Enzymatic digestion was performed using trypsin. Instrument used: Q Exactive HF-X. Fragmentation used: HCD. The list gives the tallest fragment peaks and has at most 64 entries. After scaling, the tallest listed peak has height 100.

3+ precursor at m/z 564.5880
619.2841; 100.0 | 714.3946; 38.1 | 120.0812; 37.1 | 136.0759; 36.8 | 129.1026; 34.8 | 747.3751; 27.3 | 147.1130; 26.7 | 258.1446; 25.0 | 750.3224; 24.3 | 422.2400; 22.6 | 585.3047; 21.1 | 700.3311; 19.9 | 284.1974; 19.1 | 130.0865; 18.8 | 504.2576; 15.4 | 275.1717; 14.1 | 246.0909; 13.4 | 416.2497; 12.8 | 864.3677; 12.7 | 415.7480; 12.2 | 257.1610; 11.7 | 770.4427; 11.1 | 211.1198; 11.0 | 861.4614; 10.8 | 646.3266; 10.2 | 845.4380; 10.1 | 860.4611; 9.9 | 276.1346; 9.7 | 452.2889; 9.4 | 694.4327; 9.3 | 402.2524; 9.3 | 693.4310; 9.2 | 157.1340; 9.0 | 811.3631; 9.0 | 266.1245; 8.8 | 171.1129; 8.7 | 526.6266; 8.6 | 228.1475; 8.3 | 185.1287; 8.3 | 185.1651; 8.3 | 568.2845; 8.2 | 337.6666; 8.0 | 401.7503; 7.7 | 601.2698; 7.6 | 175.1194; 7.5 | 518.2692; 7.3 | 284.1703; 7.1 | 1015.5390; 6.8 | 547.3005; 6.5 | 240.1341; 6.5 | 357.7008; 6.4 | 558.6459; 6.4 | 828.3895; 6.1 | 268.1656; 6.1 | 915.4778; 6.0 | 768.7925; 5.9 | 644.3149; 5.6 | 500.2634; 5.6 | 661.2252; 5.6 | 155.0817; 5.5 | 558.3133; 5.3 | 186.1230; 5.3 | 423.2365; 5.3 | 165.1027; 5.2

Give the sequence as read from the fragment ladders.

Converting the precursor at m/z 564.5880 (3+) to neutral mass gives 1690.742 Da.

Take water plus a proton (19.018) as the start and read the y series from the C-terminus:
y1 147.1130: +128.0952 = K
y2 275.1717: +128.0587 = Q
y3 422.2400: +147.0683 = F
y4 585.3047: +163.0647 = Y
y5 700.3311: +115.0264 = D
y6 828.3895: +128.0584 = Q
Whole peptide (MH+) minus the last y ion: 863.36 = an unread stretch

The b-ion series, read from the N-terminus, with a start of 1.007 (one proton):
b2 228.1475: +227.1402 = a gap, perhaps A + R, or L/I + N, or Q + V
b4 504.2576: +276.1101 = a gap, perhaps E + F
b5 619.2841: +115.0265 = D
b6 750.3224: +131.0383 = M
b7 864.3677: +114.0453 = N

That gives [227.1402][276.1101]DMNQDYFQK; these steps do not settle the rest.

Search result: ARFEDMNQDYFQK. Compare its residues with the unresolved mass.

Gap 227.1402 -> AR (227.138)
Gap 276.1101 -> FE (276.111)
Its calculated mass is 1690.741 Da, and the precursor gives 1690.742.

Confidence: near certain
Interpreted peaks:
* 120.0812 = F immonium
* 129.1026 = y1-H2O
* 130.0865 = y1-NH3
* 136.0759 = Y immonium
* 147.1130 = y1
* 211.1198 = b2-NH3
* 228.1475 = b2
* 246.0909 = internal-MN
* 257.1610 = y2-H2O
* 258.1446 = y2-NH3
* 275.1717 = y2
* 276.1346 = internal-FQ
* 422.2400 = y3
* 504.2576 = b4
* 585.3047 = y4
* 601.2698 = b5-H2O
* 619.2841 = b5
* 700.3311 = y5
* 750.3224 = b6
* 811.3631 = y6-NH3
* 828.3895 = y6
* 864.3677 = b7